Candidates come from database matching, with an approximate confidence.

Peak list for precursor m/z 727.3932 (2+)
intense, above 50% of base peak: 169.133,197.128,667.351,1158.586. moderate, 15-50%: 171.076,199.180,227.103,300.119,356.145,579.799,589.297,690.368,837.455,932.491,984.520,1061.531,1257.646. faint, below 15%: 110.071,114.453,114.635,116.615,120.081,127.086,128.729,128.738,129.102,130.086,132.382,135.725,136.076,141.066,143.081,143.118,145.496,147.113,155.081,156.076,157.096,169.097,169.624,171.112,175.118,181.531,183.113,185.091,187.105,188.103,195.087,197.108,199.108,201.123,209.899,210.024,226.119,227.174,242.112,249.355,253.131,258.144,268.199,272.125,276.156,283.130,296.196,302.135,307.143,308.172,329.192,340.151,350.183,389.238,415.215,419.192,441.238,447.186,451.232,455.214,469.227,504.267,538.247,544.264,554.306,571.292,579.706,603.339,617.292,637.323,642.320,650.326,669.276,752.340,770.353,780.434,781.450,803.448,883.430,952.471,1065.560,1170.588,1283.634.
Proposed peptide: VPVPEEISVDLEK
Estimated probability: 99%
Mods: none; Molecular formula: C65H108N14O23; Monoisotopic mass: 1452.7712 Da; Precursor error: +0.5 ppm; Intensity explained: 50%; Cleavages seen: 11 of 12; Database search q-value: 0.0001; Protein match: Rho guanine nucleotide exchange factor 12 (Arhgef12, Q8R4H2); Location: 438-450; Organism: Mus musculus; Order not fixed by the main ion series: V1-P2
What each peak is: [(129.102, "y1-H2O"), (130.086, "y1-NH3"), (147.113, "y1"), (169.133, "a2"), (183.113, "IS-H2O internal"), (197.128, "b2"), (199.108, "PE-CO internal"), (201.123, "IS internal"), (227.103, "PE internal"), (258.144, "y2-H2O"), (268.199, "a3"), (276.156, "y2"), (296.196, "b3"), (302.135, "SVD internal"), (356.145, "PEE internal"), (389.238, "y3"), (455.214, "VPEE internal"), (469.227, "PEEI internal"), (504.267, "y4"), (571.292, "y10-NH3²⁺"), (579.799, "y10²⁺"), (603.339, "y5"), (690.368, "y6"), (803.448, "y7"), (932.491, "y8"), (1061.531, "y9"), (1065.560, "b10"), (1158.586, "y10"), (1257.646, "y11")]

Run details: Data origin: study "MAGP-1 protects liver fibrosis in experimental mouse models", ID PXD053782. Origin (species): Mus musculus. Recorded for this sample: material: liver extracellular matrix scaffold; genotype: wild type (Mfap2+/+ littermate); treatment: carbon tetrachloride (CCl4) injection; time: 8 weeks of CCl4; extract: decellularized insoluble matrix, in-solution digest. Proteins were proteolysed with trypsin. Acquisition: HCD on LTQ Orbitrap Elite.